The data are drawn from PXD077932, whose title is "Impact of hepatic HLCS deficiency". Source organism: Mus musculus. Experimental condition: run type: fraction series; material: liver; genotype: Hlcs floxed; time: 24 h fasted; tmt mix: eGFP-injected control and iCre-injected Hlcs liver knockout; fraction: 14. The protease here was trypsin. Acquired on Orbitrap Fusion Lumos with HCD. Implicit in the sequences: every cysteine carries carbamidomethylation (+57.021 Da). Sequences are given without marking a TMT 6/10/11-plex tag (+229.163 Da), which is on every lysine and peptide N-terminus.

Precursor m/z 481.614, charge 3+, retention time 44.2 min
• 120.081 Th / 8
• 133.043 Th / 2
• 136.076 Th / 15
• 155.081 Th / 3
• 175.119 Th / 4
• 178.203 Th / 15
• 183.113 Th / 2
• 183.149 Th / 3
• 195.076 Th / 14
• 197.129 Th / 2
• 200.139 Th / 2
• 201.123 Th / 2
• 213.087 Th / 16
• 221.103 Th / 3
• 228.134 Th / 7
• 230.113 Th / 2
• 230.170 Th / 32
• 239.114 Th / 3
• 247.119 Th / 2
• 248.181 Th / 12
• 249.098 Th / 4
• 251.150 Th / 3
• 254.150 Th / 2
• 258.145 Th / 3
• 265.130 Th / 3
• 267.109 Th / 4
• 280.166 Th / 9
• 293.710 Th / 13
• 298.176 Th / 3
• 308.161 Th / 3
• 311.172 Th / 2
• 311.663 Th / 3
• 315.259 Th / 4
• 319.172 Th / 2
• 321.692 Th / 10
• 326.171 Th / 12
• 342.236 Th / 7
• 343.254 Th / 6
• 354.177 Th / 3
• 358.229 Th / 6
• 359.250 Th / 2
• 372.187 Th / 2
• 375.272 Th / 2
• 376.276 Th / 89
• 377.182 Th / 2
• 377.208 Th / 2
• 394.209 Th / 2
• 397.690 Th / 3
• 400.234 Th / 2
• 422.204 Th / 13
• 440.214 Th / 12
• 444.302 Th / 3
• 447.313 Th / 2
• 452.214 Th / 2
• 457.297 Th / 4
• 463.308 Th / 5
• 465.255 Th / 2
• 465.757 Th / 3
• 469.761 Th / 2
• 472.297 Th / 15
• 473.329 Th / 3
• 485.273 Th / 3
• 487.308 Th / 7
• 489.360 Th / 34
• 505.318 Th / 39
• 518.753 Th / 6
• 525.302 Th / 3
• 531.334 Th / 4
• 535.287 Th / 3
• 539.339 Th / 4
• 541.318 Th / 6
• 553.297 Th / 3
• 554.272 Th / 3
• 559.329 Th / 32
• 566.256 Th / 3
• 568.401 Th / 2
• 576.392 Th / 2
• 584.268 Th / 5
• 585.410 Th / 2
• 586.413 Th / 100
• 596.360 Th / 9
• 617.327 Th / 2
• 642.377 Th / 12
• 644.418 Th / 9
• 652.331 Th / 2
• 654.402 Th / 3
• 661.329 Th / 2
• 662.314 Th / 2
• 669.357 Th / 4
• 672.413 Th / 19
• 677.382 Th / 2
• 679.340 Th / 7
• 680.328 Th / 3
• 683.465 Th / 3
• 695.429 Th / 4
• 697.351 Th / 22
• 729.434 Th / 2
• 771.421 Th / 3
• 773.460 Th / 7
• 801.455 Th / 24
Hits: {"IESLEHEK": "secure"}
Modified residues: only the fixed ones
Formula: C58[13C]8H109N13[15N]2O20
Share of listed intensity explained: 40%
Organism: Mus musculus
Precursor neutral mass: 1441.820 Da
Order taken from the database: none
Fragment annotation: intact tag = 230.17, a1 = 315.26, y3^2+ = 321.69, b1 = 343.25, y1-NH3 = 359.25, y1 = 376.28, y4-H2O^2+ = 377.21, a2 = 444.30, b6^2+ = 469.76, b2 = 472.30, y2-H2O = 487.31, y2 = 505.32, a3 = 531.33, b3-H2O = 541.32, b3 = 559.33, y3 = 642.38, a4 = 644.42, b4-H2O = 654.40, b4 = 672.41, y4 = 771.42, a5 = 773.46, b5 = 801.46